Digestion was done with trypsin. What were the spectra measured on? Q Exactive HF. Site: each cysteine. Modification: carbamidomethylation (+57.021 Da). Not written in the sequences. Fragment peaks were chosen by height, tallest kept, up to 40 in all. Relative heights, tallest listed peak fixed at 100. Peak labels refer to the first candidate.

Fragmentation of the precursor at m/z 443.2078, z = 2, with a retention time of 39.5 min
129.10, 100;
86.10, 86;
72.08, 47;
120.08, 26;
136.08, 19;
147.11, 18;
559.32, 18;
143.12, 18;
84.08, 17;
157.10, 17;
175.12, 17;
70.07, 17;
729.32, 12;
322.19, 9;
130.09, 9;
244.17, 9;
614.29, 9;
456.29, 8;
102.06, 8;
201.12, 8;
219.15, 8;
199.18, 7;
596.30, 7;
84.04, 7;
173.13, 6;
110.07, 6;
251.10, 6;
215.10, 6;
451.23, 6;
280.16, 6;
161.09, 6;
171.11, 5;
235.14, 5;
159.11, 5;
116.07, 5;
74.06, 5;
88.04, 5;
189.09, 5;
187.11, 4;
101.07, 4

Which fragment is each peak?
immonium V: 72.08
immonium E-H2O: 84.04
immonium D: 88.04
immonium E: 102.06
immonium F: 120.08
a2: 129.10
immonium Y: 136.08
b2: 157.10
y1: 175.12
internal VD-CO: 187.11
internal VD: 215.10
y2: 322.19
y3: 451.23
y4: 614.29
y5: 729.32

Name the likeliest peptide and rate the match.
GVDYEFR
Conf.: 99%
Other contenders: none found

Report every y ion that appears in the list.
y1, y2, y3, y4 and y5.

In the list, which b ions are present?
b2.